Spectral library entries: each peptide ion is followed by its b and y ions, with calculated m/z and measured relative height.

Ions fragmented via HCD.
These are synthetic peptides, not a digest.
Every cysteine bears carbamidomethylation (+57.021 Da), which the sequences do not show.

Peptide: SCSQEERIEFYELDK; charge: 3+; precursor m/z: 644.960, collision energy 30
147.113	87	y1
248.070	226	b2
262.140	111	y2
335.102	24	b3
375.224	84	y3
439.177	18	b7^2+
504.266	45	y4
606.817	24	y9^2+
633.775	6	b10^2+
667.330	54	y5
671.338	101	y10^2+
735.859	150	y11^2+
799.888	129	y12^2+
814.398	81	y6
843.404	999	y13^2+
923.420	61	y14^2+
943.441	33	y7
1056.525	8	y8

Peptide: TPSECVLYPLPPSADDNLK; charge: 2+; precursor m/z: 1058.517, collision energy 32
147.113	11	y1
199.108	36	b2
260.197	11	y2
286.140	24	b3
374.240	21	y3
415.182	61	b4
478.738	14	y9^2+
489.267	42	y4
575.213	89	b5
604.294	32	y5
674.281	141	b6
675.331	39	y6
762.363	40	y7
787.365	112	b7
859.416	109	y8
950.429	54	b8
956.468	999	y9
1047.482	11	b9
1069.552	43	y10
1160.566	19	b10
1166.605	470	y11
1329.668	175	y12
1442.753	70	y13
1541.821	12	y14
1701.852	11	y15

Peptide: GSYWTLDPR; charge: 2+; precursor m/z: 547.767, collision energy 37
145.061	10	b2
175.119	80	y1
272.172	999	y2
308.124	6	b3
387.199	4	y3
494.203	12	b4
500.283	15	y4
595.251	2	b5
601.330	89	y5
787.410	69	y6
950.473	9	y7

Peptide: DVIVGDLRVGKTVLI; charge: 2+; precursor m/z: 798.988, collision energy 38
132.102	24	y1
215.103	999	b2
245.186	145	y2
328.187	440	b3
427.255	21	b4
443.298	13	y8^2+
484.277	10	b5
484.282	10	b9^2+
499.840	14	y9^2+
627.364	45	b12^2+
635.398	23	y12^2+
676.898	11	b13^2+
691.940	13	y13^2+
733.440	9	b14^2+
885.588	69	y8
967.557	16	b9
998.672	410	y9
1024.579	18	b10
1113.699	46	y10
1152.674	76	b11
1170.720	304	y11
1253.721	27	b12
1269.789	291	y12
1352.790	17	b13
1382.873	68	y13

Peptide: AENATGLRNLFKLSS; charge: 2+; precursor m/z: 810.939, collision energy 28
106.050	3	y1
193.082	31	y2
201.087	80	b2
306.166	29	y3
315.130	109	b3
386.167	67	b4
434.261	170	y4
464.236	21	b9^2+
487.215	32	b5
520.778	46	b10^2+
544.236	11	b6
567.835	9	y10^2+
581.329	55	y5
594.312	43	b11^2+
618.359	15	y11^2+
653.878	19	y12^2+
657.320	12	b7
658.359	137	b12^2+
694.413	8	y6
710.899	109	y13^2+
714.902	999	b13^2+
758.418	418	b14^2+
775.420	19	y14^2+
808.456	10	y7
813.421	40	b8
927.464	36	b9
964.557	29	y8
1040.548	170	b10
1077.641	9	y9
1134.663	55	y10
1187.617	437	b11
1235.711	55	y11
1306.748	15	y12
1315.712	107	b12
1420.791	14	y13

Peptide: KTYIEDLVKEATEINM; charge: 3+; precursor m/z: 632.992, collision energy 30
150.058	908	y1
230.150	75	b2
264.101	866	y2
375.687	12	b6^2+
377.185	60	y3
393.213	71	b3
506.297	165	b4
610.332	103	b10^2+
635.340	143	b5
645.851	158	b11^2+
696.374	187	b12^2+
750.367	217	b6
752.882	80	y13^2+
760.896	999	b13^2+
817.438	443	b14^2+
863.451	252	b7
874.459	294	b15^2+
962.519	701	b8
1090.614	37	b9
1219.657	44	b10
1290.694	39	b11

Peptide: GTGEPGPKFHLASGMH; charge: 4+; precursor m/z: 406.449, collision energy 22
156.077	171	y1
159.076	230	b2
216.098	3	b3
287.117	10	y2
308.150	25	y6^2+
344.139	16	y3
345.140	7	b4
375.527	14	y10^3+
376.679	7	y7^2+
394.534	9	y11^3+
426.885	999	y12^3+
427.219	682	b13^3+
431.171	121	y4
436.219	2	b9^2+
450.213	8	y8^2+
469.899	18	y13^3+
488.907	497	y14^3+
489.906	72	b15^3+
502.208	163	y5
504.749	4	b10^2+
514.261	5	y9^2+
522.589	10	y15^3+
561.291	4	b11^2+
562.787	82	y10^2+
591.298	68	y11^2+
615.292	49	y6
639.824	402	y12^2+
640.325	263	b13^2+
724.362	14	b8
752.351	11	y7
899.419	9	y8
1124.567	11	y10

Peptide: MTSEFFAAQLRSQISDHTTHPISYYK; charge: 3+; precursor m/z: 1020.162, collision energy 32
147.113	237	y1
233.095	357	b2
560.271	277	y4
623.814	115	y10^2+
724.844	123	y12^2+
770.408	999	y6
907.467	149	y7
1008.515	113	y8
1109.563	178	y9
1123.072	417	y19^2+
1145.039	164	b20^2+
1158.590	426	y20^2+
1232.124	403	y21^2+
1246.621	226	y10
1305.659	363	y22^2+
1370.180	135	y23^2+
1413.696	462	y24^2+
1812.859	140	b16

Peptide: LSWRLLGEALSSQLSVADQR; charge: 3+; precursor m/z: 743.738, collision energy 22
175.119	36	y1
201.123	24	b2
303.178	171	y2
394.717	38	y7^2+
418.204	224	y3
458.746	49	y8^2+
478.272	35	b8^2+
489.242	450	y4
502.262	76	y9^2+
513.790	216	b9^2+
543.304	14	b4
545.778	76	y10^2+
570.332	183	b10^2+
588.310	289	y5
602.320	47	y11^2+
613.848	187	b11^2+
637.839	22	y12^2+
656.388	34	b5
657.364	81	b12^2+
675.342	999	y6
721.394	457	b13^2+
730.871	35	y14^2+
769.472	135	b6
777.936	486	b14^2+
787.413	18	y15^2+
788.426	466	y7
821.452	118	b15^2+
826.493	18	b7
870.986	53	b16^2+
906.504	53	b17^2+
916.485	133	y8
955.536	74	b8
964.018	38	b18^2+
1003.517	129	y9
1015.045	14	y18^2+
1026.573	157	b9
1090.549	169	y10
1139.657	152	b10
1203.633	11	y11
1226.689	66	b11
1313.721	27	b12
1441.780	31	b13

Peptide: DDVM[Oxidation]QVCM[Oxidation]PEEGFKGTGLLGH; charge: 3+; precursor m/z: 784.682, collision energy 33
156.077	999	y1
213.098	314	y2
231.061	131	b2
326.182	142	y3
330.130	232	b3
439.266	20	y4
477.165	131	b4
493.775	30	y10^2+
496.288	35	y5
558.296	29	y11^2+
605.224	53	b5
654.357	141	y7
671.344	294	y13^2+
744.861	48	y14^2+
782.452	68	y8
824.877	130	y15^2+
874.411	65	y16^2+
986.542	76	y10
1115.584	35	y11
1341.680	118	y13

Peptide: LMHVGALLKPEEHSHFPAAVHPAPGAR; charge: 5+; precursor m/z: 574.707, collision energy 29
175.119	65	y1
200.619	72	y4^2+
245.132	72	b2
284.664	499	y6^2+
303.178	15	y3
348.530	58	y11^3+
353.193	181	y7^2+
382.191	268	b3
397.552	11	y12^3+
400.230	592	y4
402.727	16	y8^2+
438.246	29	y9^2+
443.239	63	y13^3+
471.267	101	y5
472.249	67	y14^3+
473.764	31	y10^2+
481.259	87	b4
485.931	10	b13^3+
514.941	6	b14^3+
517.936	35	y15^3+
522.291	502	y11^2+
538.281	32	b5
560.628	71	b15^3+
560.950	117	y16^3+
568.320	999	y6
595.342	19	b11^2+
595.825	123	y12^2+
603.964	19	y17^3+
609.318	110	b6
609.651	59	b16^3+
636.315	417	y18^3+
642.001	16	b17^3+
659.863	31	b12^2+
664.355	40	y13^2+
665.680	38	b18^3+
679.013	54	y19^3+
689.359	90	b19^3+
705.379	91	y7
707.871	21	y14^2+
716.708	16	y20^3+
722.402	150	b7
728.392	16	b13^2+
768.069	11	b21^3+
771.909	19	b14^2+
797.089	54	y23^3+
804.448	11	y8
830.112	17	y24^3+
835.486	86	b8
840.438	14	b15^2+
875.485	8	y9
913.972	25	b16^2+
953.969	23	y18^2+
962.499	14	b17^2+
963.581	14	b9
1033.536	38	b19^2+
1043.574	30	y11
1083.070	38	b20^2+

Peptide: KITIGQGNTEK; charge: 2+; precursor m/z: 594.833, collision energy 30
147.113	75	y1
242.186	145	b2
276.155	33	y2
343.234	67	b3
377.203	34	y3
423.719	6	y8^2+
456.318	63	b4
457.259	18	b9^2+
474.243	16	y9^2+
491.246	24	y4
521.780	14	b10^2+
530.785	7	y10^2+
548.267	102	y5
641.398	18	b6
676.326	50	y6
698.420	5	b7
733.348	494	y7
812.462	23	b8
846.432	248	y8
913.510	32	b9
947.479	999	y9
1042.553	78	b10
1060.563	286	y10

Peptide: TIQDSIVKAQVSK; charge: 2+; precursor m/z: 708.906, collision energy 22
147.113	61	y1
215.139	128	b2
234.145	208	y2
343.198	108	b3
458.225	94	b4
532.309	73	y5
545.257	262	b5
601.841	999	y11^2+
660.404	79	y6
759.472	217	y7
959.588	248	y9
1074.615	120	y10
1202.674	132	y11

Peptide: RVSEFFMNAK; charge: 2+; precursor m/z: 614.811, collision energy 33
147.113	999	y1
218.150	392	y2
332.193	153	y3
463.233	109	y4
472.251	175	b4
619.320	331	b5
766.388	659	b6
897.429	437	b7
1011.472	273	b8
1082.509	264	b9